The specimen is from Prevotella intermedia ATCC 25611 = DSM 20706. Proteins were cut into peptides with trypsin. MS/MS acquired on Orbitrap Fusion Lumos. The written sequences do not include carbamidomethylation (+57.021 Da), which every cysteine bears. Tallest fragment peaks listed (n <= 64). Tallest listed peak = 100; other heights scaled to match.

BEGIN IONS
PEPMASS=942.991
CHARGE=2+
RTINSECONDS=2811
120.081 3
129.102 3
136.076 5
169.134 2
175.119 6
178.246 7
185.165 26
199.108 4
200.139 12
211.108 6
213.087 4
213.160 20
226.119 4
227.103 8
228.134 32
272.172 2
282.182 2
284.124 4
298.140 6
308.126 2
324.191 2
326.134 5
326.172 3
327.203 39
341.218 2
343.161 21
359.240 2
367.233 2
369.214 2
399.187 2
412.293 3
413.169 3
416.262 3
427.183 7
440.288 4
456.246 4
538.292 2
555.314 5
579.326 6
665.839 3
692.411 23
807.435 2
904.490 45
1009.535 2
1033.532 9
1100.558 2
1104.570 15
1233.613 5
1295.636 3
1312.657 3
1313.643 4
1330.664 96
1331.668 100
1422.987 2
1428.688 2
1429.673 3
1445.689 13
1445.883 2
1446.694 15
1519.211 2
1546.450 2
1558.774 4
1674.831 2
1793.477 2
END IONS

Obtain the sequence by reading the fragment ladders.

The neutral mass is 1883.967 Da for the 2+ precursor at m/z 942.991.

y series (read from the C-terminus; start 19.018, water plus a proton):
y1 175.119: +156.101 = R
y3 359.240: +184.121 = a gap that could be A + L/I
y4 416.262: +57.022 = G
y5 579.326: +163.064 = Y
y6 692.411: +113.085 = L/I
y7 807.435: +115.024 = D
y8 904.490: +97.055 = P
y9 1033.532: +129.042 = E
y10 1104.570: +71.038 = A
y11 1233.613: +129.043 = E
y12 1330.664: +97.051 = P
y13 1445.689: +115.025 = D
y14 1558.774: +113.085 = L/I
Beyond the last y ion, up to the whole peptide (MH+): 326.20 = a gap that this step does not resolve

Series: b; read from: N-terminus; start: a proton (1.007):
b2 213.160: +212.153 = a gap that could be L/I + V
b3 327.203: +114.043 = N
b4 440.288: +113.085 = L/I
b5 555.314: +115.026 = D

Reading, N- to C-terminus: {212.153}NLDPEAEPDLYG{184.121}R (unresolved stretches are given as masses). I and L are not distinguished.

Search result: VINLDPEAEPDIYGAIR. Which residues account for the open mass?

212.153 = VI (calculated 212.152)
184.121 = AI (calculated 184.121)
Total: 1883.963 Da calculated, 1883.967 Da from the precursor.

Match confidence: almost certain, 99%
Explained peaks: 136.076 Imm-Y; 175.119 y1; 185.165 a2; 199.108 int. PE-28; 200.139 int. IN-28; 213.087 int. DP; 213.160 b2; 227.103 int. PE; 228.134 int. IN; 298.140 int. PEA; 326.172 int. LDP; 327.203 b3; 341.218 int. INL; 343.161 int. NLD; 359.240 y3; 412.293 a4; 413.169 int. DPEA; 416.262 y4; 427.183 int. PEAE; 440.288 b4; 456.246 int. INLD; 538.292 b5-17; 555.314 b5; 579.326 y5; 665.839 y12^2; 692.411 y6; 807.435 y7; 904.490 y8; 1033.532 y9; 1104.570 y10; 1233.613 y11; 1312.657 y12-18; 1313.643 y12-17; 1330.664 y12; 1331.668 y12 M+1; 1445.689 y13; 1446.694 y13 M+1; 1558.774 y14